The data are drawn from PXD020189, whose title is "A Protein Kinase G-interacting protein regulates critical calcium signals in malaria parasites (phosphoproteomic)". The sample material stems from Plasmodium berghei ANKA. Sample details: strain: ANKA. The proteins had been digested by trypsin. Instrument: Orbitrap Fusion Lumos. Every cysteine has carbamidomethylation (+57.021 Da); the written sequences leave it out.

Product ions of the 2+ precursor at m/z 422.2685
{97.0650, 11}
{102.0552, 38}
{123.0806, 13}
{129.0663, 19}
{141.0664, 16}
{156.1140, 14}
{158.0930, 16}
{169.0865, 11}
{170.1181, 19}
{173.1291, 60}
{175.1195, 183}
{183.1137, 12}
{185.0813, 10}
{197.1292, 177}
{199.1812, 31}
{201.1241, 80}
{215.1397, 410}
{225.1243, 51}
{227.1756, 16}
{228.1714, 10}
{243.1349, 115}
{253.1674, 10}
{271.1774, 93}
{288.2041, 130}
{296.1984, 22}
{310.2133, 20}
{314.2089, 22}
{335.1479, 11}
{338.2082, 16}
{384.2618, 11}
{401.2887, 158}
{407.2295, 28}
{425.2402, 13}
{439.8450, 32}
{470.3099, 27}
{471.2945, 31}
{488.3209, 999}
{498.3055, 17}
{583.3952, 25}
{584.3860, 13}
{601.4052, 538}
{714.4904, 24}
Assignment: ELISLLR
Estimated probability: 99%
Close rivals: none
Mods: none; Share of listed intensity explained: 88%; Cleavages seen: 6 of 6; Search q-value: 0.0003; Source protein: Uncharacterized protein (PBANKA_1120100, A0A509AKU7); Observed mass: 842.522 Da; Order not shown by the fragments: none
Fragment ions: 488.3209 is y4 | 601.4052 is y5 | 215.1397 is a2 | 175.1195 is y1 | 401.2887 is y3 | 288.2041 is y2 | 243.1349 is b2 | 271.1774 is y2-NH3 | 201.1241 is int(IS) | 173.1291 is int(IS-CO) | 225.1243 is b2-H2O | 102.0552 is a1 | 199.1812 is int(LI-CO) | 471.2945 is y4-NH3 | 470.3099 is y4-H2O | 583.3952 is y5-H2O | 714.4904 is y6 | 296.1984 is int(LIS-H2O) | 314.2089 is int(LIS) | 338.2082 is b3-H2O | 227.1756 is int(LI) | 158.0930 is y1-NH3 | 425.2402 is b4-H2O | 183.1137 is int(IS-H2O) | 384.2618 is y3-NH3